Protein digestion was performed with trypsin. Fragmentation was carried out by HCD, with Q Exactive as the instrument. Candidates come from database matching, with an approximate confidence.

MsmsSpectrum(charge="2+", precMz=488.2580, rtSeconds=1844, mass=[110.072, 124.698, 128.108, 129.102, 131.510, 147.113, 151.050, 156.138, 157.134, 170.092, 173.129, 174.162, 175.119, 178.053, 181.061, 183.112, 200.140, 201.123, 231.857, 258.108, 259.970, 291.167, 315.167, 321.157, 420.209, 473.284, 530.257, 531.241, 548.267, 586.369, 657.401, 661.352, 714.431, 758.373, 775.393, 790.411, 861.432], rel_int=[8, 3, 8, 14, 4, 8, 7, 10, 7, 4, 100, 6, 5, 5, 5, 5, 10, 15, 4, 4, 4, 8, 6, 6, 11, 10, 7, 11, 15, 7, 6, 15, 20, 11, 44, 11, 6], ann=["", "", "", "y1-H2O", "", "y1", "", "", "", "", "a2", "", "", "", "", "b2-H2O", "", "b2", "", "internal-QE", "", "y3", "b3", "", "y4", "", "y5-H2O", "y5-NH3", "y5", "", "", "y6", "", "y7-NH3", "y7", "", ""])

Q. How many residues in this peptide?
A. It contains 9 residues.

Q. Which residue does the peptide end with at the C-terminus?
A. Lysine, symbol K.

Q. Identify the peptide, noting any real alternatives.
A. SLNIQEGSK
Est. probability: 0.99